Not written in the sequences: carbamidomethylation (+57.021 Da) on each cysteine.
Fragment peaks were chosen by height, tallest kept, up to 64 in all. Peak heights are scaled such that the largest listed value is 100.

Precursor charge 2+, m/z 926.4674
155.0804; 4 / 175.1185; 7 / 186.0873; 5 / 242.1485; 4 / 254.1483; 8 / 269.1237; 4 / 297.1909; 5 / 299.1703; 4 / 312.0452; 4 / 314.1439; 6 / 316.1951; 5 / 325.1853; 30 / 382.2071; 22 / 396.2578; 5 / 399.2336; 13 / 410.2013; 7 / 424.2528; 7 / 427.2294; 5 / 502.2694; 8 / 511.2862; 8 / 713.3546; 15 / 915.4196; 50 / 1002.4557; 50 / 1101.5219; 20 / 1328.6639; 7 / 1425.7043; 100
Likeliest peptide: GQAGLPGGLVSPGSGDQAQR (0.90)
Molecular formula: C76H126N26O28
Theoretical neutral mass: 1850.9235 Da
Precursor error: -1.7 ppm
Share of listed intensity explained: 86%
Order not shown by the fragments: G1-Q2, A3-G4, G7-L9, P12-D16, Q17-Q19
Peak annotations:
155.0804; 4 int PG / 175.1185; 7 y1+ / 186.0873; 5 b2+ / 242.1485; 4 int AGL / 254.1483; 8 none / 269.1237; 4 none / 297.1909; 5 none / 299.1703; 4 none / 312.0452; 4 none / 314.1439; 6 b4+ / 316.1951; 5 none / 325.1853; 30 int GLPG / 382.2071; 22 none / 396.2578; 5 none / 399.2336; 13 a5+ / 410.2013; 7 b5-NH3+ / 424.2528; 7 int PGGLV / 427.2294; 5 b5+ / 502.2694; 8 y4+ / 511.2862; 8 int PGGLVS / 713.3546; 15 y15++ / 915.4196; 50 y9+ / 1002.4557; 50 y10+ / 1101.5219; 20 y11+ / 1328.6639; 7 y14+ / 1425.7043; 100 y15+

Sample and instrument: The study's record names Macaca mulatta and Rattus norvegicus. Cleavage enzyme: trypsin. Data acquired on Q Exactive.